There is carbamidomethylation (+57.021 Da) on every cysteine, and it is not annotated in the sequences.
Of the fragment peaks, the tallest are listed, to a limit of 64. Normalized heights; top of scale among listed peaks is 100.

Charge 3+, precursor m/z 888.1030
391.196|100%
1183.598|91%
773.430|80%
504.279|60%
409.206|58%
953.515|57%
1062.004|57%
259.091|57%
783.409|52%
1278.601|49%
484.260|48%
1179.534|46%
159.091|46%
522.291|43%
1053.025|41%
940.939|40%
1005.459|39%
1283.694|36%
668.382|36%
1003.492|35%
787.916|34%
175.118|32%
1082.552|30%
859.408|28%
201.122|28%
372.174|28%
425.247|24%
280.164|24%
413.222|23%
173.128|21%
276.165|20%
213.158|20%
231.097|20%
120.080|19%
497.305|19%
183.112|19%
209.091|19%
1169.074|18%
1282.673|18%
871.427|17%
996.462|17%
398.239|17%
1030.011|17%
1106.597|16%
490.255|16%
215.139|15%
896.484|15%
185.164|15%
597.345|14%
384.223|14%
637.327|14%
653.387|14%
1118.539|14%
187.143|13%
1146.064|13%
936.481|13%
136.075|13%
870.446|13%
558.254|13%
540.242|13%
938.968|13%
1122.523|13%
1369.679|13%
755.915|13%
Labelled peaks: {"imm Y": 136.075, "int(VT-CO)": 173.128, "y1": 175.118, "int(VT-H2O)": 183.112, "int(TL-CO)": 187.143, "int(VT)": 201.122, "b2-H2O": 209.091, "int(TL)": 215.139, "int(TE)": 231.097, "y2": 276.165, "b4-H2O": 409.206, "y3": 413.222, "y4": 484.260, "b5-H2O": 522.291, "y5": 597.345, "b6": 653.387, "y6": 668.382, "y7": 783.409, "y16^2+": 859.408, "y8": 896.484, "y9-NH3": 936.481, "y17^2+": 940.939, "y9": 953.515, "y18-H2O^2+": 996.462, "y18^2+": 1005.459, "y19^2+": 1062.004, "y10": 1082.552, "y20^2+": 1118.539, "y21^2+": 1169.074, "y11": 1183.598, "y12": 1282.673, "y13": 1369.679}
Best hit: EPVTLLEYSM(ox)NSVTEGIDAIAHTR
Estimated confidence: secure
Modified residues: oxidation on M10
Calculated mass: 2661.2956 Da
Intensity explained: 50%
Bonds covered: 19 of 23
Protein: 2-isopropylmalate synthase (AXG93_1200s1730, A0A176WL07)
Position in protein: 550-573
Protein's organism: Marchantia polymorpha
Measured neutral mass: 2661.287 Da

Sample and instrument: Sampled organism(s): Marchantia polymorpha. Sample conditions: run type: fraction series; material: thallus with rhizoids; pooled conditions: Tak-1, Tak-2, Mpfer-1, Mpmri-1; extract: strong cation exchange fractionation; fraction: SCX fraction 8. Protease: trypsin. Fragmentation was carried out by HCD, with Q Exactive Plus as the instrument.